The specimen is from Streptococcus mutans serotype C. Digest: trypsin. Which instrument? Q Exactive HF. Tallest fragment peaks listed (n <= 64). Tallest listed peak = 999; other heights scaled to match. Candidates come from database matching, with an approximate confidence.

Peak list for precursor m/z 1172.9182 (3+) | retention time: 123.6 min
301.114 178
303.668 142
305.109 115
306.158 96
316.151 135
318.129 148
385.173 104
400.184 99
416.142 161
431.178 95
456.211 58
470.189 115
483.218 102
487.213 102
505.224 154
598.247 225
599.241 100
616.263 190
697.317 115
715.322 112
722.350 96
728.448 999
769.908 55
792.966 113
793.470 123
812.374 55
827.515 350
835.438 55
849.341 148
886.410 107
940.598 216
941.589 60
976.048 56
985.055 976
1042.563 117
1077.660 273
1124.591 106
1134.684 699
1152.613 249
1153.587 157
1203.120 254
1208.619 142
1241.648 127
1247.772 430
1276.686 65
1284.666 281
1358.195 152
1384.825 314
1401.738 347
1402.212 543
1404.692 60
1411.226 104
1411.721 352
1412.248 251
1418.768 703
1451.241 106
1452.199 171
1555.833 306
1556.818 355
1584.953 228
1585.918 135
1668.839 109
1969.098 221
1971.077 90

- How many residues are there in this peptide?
  A total of 32 residues.

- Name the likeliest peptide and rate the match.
  SLDDGQVSFYTGYDPTADSLHLGHLVPILVMR (very high)

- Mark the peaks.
  306.16: y2+ +MR | 728.45: y6+ | 827.52: y7+ +V | 940.60: y8+ +L | 1077.66: y9+ +H | 1134.68: y10+ +G | 1247.77: y11+ +L | 1384.83: y12+ +H | 1584.95: y14+ +SL | 792.97: y14++ | 1969.10: y18+ | 985.06: y18++ | 1042.56: y19++ +D | 1152.61: y21++ +GY | 1203.12: y22++ +T | 1284.67: y23++ +Y | 1358.20: y24++ +F | 1401.74: y25++ +S | 1451.24: y26++ +V | 316.15: b3+ +SLD | 431.18: b4+ +D | 616.26: b6+ +GQ | 715.32: b7+ +V | 976.05: y18-H2O++ | 470.19: b5-H2O+ | 598.25: b6-H2O+ | 599.24: b6-NH3+ | 697.32: b7-H2O+ | 301.11: internal DGQ | 385.17: internal DPTA | 400.18: internal DGQV | 416.14: internal DDGQ | 793.47: y14++ M+1

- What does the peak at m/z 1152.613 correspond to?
  At m/z 1152.613 the ion is y21++, which denotes the last 21 residues (GYDPTADSLHLGHLVPILVMR), charge 2+.

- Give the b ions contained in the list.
  b3, b4, b6 and b7.

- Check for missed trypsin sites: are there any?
  No.